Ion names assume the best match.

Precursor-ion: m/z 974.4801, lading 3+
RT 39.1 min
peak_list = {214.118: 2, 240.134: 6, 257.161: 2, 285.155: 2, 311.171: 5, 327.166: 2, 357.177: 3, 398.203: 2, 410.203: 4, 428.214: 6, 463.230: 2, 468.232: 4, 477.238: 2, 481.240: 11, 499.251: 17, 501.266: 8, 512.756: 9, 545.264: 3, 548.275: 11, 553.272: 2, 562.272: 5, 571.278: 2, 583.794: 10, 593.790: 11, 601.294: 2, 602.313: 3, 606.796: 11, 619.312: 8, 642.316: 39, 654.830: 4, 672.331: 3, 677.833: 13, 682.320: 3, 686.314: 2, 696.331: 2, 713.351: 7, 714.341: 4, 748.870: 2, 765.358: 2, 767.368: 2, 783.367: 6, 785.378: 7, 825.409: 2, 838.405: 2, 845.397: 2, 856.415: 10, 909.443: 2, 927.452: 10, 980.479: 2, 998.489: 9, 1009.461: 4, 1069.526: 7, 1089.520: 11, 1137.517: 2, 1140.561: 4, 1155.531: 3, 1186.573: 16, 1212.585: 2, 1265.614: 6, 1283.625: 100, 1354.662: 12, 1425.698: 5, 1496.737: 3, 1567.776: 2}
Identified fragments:
- 501.266: y4
- 602.313: y5 +T
- 845.397: y7 +NE
- 1089.520: y9 +PF
- 545.264: y9(2+)
- 1186.573: y10 +P
- 593.790: y10(2+)
- 642.316: y11(2+) +P
- 677.833: y12(2+) +A
- 713.351: y13(2+) +A
- 748.870: y14(2+) +A
- 357.177: b4
- 428.214: b5 +A
- 499.251: b6 +A
- 825.409: b10
- 1212.585: b15
- 1283.625: b16 +A
- 1354.662: b17 +A
- 1425.698: b18 +A
- 1496.737: b19 +A
- 1567.776: b20 +A
- 257.161: y2-H2O
- 410.203: b5-H2O
- 481.240: b6-H2O
- 1265.614: b16-H2O
- 214.118: AAA internal
- 240.134: PAA internal
- 285.155: AAAA internal
- 311.171: PAAA internal
- 327.166: SPAA internal
- 682.320: PPPFNE internal
- 686.314: PPFNET internal
Assignment: TSPAAAPSAASASAAAAAAAAPPPFNETPEQK (confidence 0.99)
Mods: none
Monoisotopic mass: 2920.4203 Da
Cleavages seen: 16 of 31
Species: Chaetomium thermophilum
Measured neutral mass: 2920.418 Da
Order not fixed by the main ion series: T1-A4, P7-A10, S11-A15, P24-F25, N26-E27, P29-K32

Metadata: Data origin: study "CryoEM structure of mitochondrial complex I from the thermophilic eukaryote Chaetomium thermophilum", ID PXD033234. Material from Thermochaetoides thermophila was analysed. Sample details: material: purified mitochondrial complex I. The digestion used trypsin. Which instrument and fragmentation? Orbitrap Fusion Lumos and HCD.